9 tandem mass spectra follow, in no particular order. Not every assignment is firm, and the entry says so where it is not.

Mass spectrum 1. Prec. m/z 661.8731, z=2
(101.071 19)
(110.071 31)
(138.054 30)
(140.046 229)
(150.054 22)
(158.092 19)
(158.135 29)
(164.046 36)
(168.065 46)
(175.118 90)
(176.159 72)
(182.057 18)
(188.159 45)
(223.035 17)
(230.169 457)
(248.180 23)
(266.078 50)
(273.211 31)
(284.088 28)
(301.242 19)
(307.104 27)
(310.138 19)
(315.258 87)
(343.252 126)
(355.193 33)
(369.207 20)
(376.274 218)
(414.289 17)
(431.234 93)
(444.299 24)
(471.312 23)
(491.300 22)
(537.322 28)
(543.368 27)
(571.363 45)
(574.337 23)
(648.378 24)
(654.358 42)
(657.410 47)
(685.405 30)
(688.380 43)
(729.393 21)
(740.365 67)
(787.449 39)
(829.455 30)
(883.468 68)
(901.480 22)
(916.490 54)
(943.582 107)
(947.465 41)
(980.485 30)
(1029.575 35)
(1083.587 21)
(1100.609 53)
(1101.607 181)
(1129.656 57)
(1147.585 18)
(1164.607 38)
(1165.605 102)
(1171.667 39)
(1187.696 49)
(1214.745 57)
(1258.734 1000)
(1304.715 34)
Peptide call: [TMT6plex]-LEVNM[Oxidation]DK[TMT6plex], favoured
Annotation:
(101.071 19) <?>
(110.071 31) <?>
(138.054 30) <?>
(140.046 229) <?>
(150.054 22) <?>
(158.092 19) <?>
(158.135 29) <?>
(164.046 36) <?>
(168.065 46) <?>
(175.118 90) <?>
(176.159 72) <?>
(182.057 18) <?>
(188.159 45) <?>
(223.035 17) <?>
(230.169 457) <intact tag>
(248.180 23) <?>
(266.078 50) <?>
(273.211 31) <?>
(284.088 28) <?>
(301.242 19) <?>
(307.104 27) <?>
(310.138 19) <?>
(315.258 87) <a1>
(343.252 126) <b1>
(355.193 33) <?>
(369.207 20) <?>
(376.274 218) <y1>
(414.289 17) <?>
(431.234 93) <?>
(444.299 24) <a2>
(471.312 23) <?>
(491.300 22) <y2>
(537.322 28) <?>
(543.368 27) <a3>
(571.363 45) <b3>
(574.337 23) <y3-CH4SO>
(648.378 24) <?>
(654.358 42) <?>
(657.410 47) <a4>
(685.405 30) <b4>
(688.380 43) <y4-CH4SO>
(729.393 21) <?>
(740.365 67) <?>
(787.449 39) <y5-CH4SO>
(829.455 30) <?>
(883.468 68) <b6-CH4SO>
(901.480 22) <?>
(916.490 54) <y6-CH4SO>
(943.582 107) <?>
(947.465 41) <b6>
(980.485 30) <y6>
(1029.575 35) <?>
(1083.587 21) <?>
(1100.609 53) <?>
(1101.607 181) <?>
(1129.656 57) <?>
(1147.585 18) <?>
(1164.607 38) <?>
(1165.605 102) <?>
(1171.667 39) <?>
(1187.696 49) <?>
(1214.745 57) <?>
(1258.734 1000) <?>
(1304.715 34) <?>

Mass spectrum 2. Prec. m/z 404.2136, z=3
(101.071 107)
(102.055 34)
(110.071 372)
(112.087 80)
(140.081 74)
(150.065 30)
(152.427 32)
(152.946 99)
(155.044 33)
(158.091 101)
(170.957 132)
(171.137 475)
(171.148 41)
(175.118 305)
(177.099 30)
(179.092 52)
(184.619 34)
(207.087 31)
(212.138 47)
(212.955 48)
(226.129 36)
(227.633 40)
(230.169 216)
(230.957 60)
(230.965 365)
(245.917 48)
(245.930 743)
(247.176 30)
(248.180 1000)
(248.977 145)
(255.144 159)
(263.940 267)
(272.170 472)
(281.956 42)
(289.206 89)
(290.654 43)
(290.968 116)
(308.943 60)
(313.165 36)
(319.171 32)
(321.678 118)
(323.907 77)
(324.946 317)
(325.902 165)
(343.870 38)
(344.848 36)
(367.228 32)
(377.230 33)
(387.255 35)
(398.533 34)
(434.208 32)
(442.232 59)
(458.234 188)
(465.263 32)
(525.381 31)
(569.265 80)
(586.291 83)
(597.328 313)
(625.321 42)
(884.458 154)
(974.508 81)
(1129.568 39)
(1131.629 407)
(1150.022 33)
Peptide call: unidentified

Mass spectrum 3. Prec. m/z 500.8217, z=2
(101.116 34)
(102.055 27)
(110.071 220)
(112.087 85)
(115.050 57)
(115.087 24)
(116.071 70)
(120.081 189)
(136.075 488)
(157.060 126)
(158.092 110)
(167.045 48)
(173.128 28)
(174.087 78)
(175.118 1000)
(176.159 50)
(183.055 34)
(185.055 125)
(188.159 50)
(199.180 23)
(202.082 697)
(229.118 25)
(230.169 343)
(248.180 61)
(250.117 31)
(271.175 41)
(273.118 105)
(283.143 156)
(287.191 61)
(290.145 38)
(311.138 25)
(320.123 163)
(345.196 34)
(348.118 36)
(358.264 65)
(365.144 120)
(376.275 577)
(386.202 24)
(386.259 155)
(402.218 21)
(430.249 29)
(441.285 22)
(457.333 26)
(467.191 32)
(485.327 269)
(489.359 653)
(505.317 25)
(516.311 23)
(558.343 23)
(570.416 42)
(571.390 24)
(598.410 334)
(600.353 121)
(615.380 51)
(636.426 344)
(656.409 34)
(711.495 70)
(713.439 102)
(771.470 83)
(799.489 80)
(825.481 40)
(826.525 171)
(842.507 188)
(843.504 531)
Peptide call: [TMT6plex]-GVVLIDR, favoured
Annotation:
(101.116 34) <?>
(102.055 27) <?>
(110.071 220) <?>
(112.087 85) <Imm-R-NH3>
(115.050 57) <?>
(115.087 24) <?>
(116.071 70) <?>
(120.081 189) <?>
(136.075 488) <?>
(157.060 126) <?>
(158.092 110) <y1-NH3>
(167.045 48) <?>
(173.128 28) <?>
(174.087 78) <?>
(175.118 1000) <y1>
(176.159 50) <?>
(183.055 34) <?>
(185.055 125) <?>
(188.159 50) <?>
(199.180 23) <?>
(202.082 697) <?>
(229.118 25) <?>
(230.169 343) <intact tag>
(248.180 61) <?>
(250.117 31) <?>
(271.175 41) <?>
(273.118 105) <y2-NH3>
(283.143 156) <?>
(287.191 61) <b1>
(290.145 38) <y2>
(311.138 25) <?>
(320.123 163) <?>
(345.196 34) <?>
(348.118 36) <?>
(358.264 65) <a2>
(365.144 120) <?>
(376.275 577) <?>
(386.202 24) <y3-NH3>
(386.259 155) <b2>
(402.218 21) <?>
(430.249 29) <?>
(441.285 22) <?>
(457.333 26) <a3>
(467.191 32) <?>
(485.327 269) <b3>
(489.359 653) <?>
(505.317 25) <?>
(516.311 23) <y4>
(558.343 23) <?>
(570.416 42) <a4>
(571.390 24) <?>
(598.410 334) <b4>
(600.353 121) <?>
(615.380 51) <y5>
(636.426 344) <?>
(656.409 34) <?>
(711.495 70) <b5>
(713.439 102) <?>
(771.470 83) <?>
(799.489 80) <?>
(825.481 40) <?>
(826.525 171) <b6>
(842.507 188) <?>
(843.504 531) <?>

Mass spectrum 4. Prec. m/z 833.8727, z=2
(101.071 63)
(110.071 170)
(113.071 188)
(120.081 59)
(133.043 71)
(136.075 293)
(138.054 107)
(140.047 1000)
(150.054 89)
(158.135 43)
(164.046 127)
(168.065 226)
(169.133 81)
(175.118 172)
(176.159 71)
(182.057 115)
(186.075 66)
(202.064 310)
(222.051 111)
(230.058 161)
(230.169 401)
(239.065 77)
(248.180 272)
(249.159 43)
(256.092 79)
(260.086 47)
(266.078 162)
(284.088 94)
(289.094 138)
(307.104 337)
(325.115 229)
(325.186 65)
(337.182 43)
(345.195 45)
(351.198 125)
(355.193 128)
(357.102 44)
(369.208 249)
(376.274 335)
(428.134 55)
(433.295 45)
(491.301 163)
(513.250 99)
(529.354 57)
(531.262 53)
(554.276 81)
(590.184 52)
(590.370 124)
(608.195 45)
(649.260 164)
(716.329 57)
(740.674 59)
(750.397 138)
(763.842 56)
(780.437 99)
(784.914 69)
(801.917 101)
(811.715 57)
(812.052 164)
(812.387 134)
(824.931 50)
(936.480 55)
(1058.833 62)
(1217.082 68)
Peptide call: no peptide assigned

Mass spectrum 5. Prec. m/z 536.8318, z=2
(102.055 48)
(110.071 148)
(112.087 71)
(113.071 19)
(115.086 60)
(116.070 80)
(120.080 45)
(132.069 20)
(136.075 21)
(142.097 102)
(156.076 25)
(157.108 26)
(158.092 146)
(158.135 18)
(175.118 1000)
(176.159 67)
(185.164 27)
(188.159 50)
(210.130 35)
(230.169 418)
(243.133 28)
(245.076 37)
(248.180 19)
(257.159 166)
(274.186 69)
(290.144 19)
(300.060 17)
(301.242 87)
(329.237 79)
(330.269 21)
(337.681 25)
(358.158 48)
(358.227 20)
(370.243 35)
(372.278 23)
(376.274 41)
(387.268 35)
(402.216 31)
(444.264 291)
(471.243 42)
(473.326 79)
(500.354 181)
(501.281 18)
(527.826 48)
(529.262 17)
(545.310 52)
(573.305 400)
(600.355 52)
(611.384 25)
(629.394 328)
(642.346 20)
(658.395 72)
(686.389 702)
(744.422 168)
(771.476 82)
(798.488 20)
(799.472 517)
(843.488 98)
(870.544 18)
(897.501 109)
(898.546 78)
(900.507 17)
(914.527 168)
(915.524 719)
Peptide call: [TMT6plex]-VDELIVR, probable
Annotation:
(102.055 48) <Imm-E>
(110.071 148) <?>
(112.087 71) <Imm-R-NH3>
(113.071 19) <?>
(115.086 60) <?>
(116.070 80) <?>
(120.080 45) <?>
(132.069 20) <?>
(136.075 21) <?>
(142.097 102) <?>
(156.076 25) <?>
(157.108 26) <y1-H2O>
(158.092 146) <y1-NH3>
(158.135 18) <?>
(175.118 1000) <y1>
(176.159 67) <?>
(185.164 27) <?>
(188.159 50) <?>
(210.130 35) <?>
(230.169 418) <intact tag>
(243.133 28) <internal-EL>
(245.076 37) <internal-DE>
(248.180 19) <?>
(257.159 166) <y2-NH3>
(274.186 69) <y2>
(290.144 19) <?>
(300.060 17) <?>
(301.242 87) <a1>
(329.237 79) <b1>
(330.269 21) <?>
(337.681 25) <?>
(358.158 48) <internal-DEL>
(358.227 20) <?>
(370.243 35) <y3-NH3>
(372.278 23) <?>
(376.274 41) <?>
(387.268 35) <y3>
(402.216 31) <?>
(444.264 291) <b2>
(471.243 42) <internal-DELI>
(473.326 79) <?>
(500.354 181) <y4>
(501.281 18) <?>
(527.826 48) <precursor-H2O++>
(529.262 17) <?>
(545.310 52) <a3>
(573.305 400) <b3>
(600.355 52) <?>
(611.384 25) <y5-H2O>
(629.394 328) <y5>
(642.346 20) <?>
(658.395 72) <a4>
(686.389 702) <b4>
(744.422 168) <y6>
(771.476 82) <a5>
(798.488 20) <?>
(799.472 517) <b5>
(843.488 98) <?>
(870.544 18) <a6>
(897.501 109) <?>
(898.546 78) <b6>
(900.507 17) <?>
(914.527 168) <?>
(915.524 719) <?>

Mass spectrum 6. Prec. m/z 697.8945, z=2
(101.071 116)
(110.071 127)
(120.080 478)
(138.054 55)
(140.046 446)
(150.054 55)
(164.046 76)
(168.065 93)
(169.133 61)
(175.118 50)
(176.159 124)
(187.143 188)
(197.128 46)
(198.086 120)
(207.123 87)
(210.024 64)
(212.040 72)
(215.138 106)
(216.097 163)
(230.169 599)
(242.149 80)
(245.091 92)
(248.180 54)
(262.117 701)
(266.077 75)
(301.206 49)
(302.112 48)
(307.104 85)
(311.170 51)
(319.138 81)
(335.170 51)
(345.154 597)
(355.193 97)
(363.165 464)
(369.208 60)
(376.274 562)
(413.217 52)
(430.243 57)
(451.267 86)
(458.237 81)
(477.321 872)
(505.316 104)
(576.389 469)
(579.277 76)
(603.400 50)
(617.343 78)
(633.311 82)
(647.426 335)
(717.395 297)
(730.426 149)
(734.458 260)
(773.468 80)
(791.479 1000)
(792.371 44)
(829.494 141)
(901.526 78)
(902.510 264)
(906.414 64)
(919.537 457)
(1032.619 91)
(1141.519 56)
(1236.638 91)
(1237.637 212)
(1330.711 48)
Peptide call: none found

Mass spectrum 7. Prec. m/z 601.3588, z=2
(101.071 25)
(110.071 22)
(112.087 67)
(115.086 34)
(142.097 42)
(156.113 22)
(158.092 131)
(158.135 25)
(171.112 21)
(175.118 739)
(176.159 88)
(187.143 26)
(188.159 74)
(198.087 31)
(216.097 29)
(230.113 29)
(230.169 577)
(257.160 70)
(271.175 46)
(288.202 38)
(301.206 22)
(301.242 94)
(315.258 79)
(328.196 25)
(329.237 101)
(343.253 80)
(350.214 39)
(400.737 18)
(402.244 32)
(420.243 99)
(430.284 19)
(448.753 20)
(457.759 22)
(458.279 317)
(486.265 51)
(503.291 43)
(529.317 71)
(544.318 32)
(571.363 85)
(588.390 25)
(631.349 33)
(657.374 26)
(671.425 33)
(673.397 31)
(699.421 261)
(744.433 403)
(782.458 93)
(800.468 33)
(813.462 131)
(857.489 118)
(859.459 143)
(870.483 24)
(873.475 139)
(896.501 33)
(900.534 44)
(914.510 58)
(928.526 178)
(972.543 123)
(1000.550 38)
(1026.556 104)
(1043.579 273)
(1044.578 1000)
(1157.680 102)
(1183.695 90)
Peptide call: [TMT6plex]-IDLQTGAVR, secure
Annotation:
(101.071 25) <Imm-Q>
(110.071 22) <?>
(112.087 67) <Imm-R-NH3>
(115.086 34) <?>
(142.097 42) <?>
(156.113 22) <?>
(158.092 131) <y1-NH3>
(158.135 25) <?>
(171.112 21) <internal-AV>
(175.118 739) <y1>
(176.159 88) <?>
(187.143 26) <?>
(188.159 74) <?>
(198.087 31) <?>
(216.097 29) <?>
(230.113 29) <internal-QT>
(230.169 577) <intact tag>
(257.160 70) <y2-NH3>
(271.175 46) <?>
(288.202 38) <?>
(301.206 22) <?>
(301.242 94) <?>
(315.258 79) <a1>
(328.196 25) <y3-NH3>
(329.237 101) <?>
(343.253 80) <b1>
(350.214 39) <?>
(400.737 18) <?>
(402.244 32) <y4>
(420.243 99) <?>
(430.284 19) <a2>
(448.753 20) <?>
(457.759 22) <?>
(458.279 317) <b2>
(486.265 51) <y5-NH3>
(503.291 43) <y5>
(529.317 71) <?>
(544.318 32) <?>
(571.363 85) <b3>
(588.390 25) <?>
(631.349 33) <y6>
(657.374 26) <?>
(671.425 33) <a4>
(673.397 31) <?>
(699.421 261) <b4>
(744.433 403) <y7>
(782.458 93) <b5-H2O>
(800.468 33) <b5>
(813.462 131) <?>
(857.489 118) <b6>
(859.459 143) <y8>
(870.483 24) <?>
(873.475 139) <?>
(896.501 33) <?>
(900.534 44) <a7>
(914.510 58) <?>
(928.526 178) <b7>
(972.543 123) <?>
(1000.550 38) <?>
(1026.556 104) <?>
(1043.579 273) <?>
(1044.578 1000) <?>
(1157.680 102) <?>
(1183.695 90) <?>

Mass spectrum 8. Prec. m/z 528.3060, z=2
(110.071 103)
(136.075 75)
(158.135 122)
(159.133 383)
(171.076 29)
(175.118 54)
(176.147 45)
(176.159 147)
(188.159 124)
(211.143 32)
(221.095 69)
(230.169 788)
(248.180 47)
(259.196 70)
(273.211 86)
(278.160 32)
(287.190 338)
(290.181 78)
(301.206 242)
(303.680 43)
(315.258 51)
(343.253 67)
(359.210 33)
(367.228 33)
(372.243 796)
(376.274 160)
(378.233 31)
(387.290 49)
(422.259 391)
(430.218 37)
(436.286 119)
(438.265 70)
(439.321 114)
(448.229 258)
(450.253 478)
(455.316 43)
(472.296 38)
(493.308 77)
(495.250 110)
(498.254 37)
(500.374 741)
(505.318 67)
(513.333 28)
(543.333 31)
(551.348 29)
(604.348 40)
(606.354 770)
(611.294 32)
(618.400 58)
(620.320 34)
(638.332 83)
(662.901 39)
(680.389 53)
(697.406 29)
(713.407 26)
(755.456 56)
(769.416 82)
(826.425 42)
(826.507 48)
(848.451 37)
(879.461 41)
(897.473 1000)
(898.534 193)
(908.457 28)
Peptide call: none found

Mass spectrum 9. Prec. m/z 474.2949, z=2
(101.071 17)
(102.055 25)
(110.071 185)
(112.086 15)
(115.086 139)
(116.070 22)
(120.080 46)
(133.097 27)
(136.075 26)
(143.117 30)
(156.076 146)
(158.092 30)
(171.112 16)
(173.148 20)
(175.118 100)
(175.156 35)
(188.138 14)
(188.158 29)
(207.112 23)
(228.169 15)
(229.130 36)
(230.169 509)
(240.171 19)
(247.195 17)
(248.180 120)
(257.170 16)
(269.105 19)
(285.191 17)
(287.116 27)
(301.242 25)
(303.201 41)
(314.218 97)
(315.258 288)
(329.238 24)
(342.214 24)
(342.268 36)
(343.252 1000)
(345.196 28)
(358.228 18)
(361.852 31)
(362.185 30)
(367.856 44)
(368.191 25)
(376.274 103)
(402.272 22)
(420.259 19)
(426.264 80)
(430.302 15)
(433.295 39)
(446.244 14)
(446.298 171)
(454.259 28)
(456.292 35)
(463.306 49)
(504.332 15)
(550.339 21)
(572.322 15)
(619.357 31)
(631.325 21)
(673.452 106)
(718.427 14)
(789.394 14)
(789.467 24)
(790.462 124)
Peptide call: not identified

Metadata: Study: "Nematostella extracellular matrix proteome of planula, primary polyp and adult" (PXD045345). Derived from Nematostella vectensis. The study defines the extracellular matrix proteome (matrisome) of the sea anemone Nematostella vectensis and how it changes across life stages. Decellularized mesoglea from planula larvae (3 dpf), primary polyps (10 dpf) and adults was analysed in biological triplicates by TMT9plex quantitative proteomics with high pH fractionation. The digestion used trypsin. Source instrument: Q Exactive.